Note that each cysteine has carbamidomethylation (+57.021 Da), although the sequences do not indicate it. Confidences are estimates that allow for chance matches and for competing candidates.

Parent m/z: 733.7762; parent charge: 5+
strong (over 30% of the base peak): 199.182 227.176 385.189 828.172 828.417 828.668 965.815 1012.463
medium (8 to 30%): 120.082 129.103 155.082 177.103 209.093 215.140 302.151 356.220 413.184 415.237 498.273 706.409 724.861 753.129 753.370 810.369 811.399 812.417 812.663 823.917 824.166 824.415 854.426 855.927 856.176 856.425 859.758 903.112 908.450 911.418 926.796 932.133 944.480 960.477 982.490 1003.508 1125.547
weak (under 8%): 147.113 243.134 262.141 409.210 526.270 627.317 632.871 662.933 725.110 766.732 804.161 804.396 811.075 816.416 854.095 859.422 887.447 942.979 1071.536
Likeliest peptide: LIEPGFLTAFEYSEKRKM(+15.99)VFHITTGSQEFDK
Estimated probability: 99%
PTMs: oxidation on M18
Elemental formula: C168H254N40O50S
Mass error: +4.4 ppm
Share of listed intensity explained: 43%
Backbone bonds with an ion: 16 of 30
Source protein: Meiotic recombination protein DMC1/LIM15 homolog (DMC1, Q14565)
Location: 80-110
Stretches of unproven order: G5-F6, Y12-H21, G25-E28
Ions assigned: F immonium (120.082), y1-H2O (129.103), y1 (147.113), a2 (199.182), b2 (227.176), y2 (262.141), internal PGF (302.151), b3 (356.220), y3 (409.210), internal PGFL (415.237), y7 (810.369), y20^3 (816.416), y21^3 (859.422), y21^3 isotope (859.758), y22^3 (908.450), y8 (911.418), y23^3 (932.133), y24^3 (965.815), y25^3 (1003.508), y9 (1012.463), y27^3 (1071.536), y10 (1125.547)

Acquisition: Sampled organism(s): Homo sapiens. The proteins underwent trypsin digestion. Peptides were fragmented with HCD.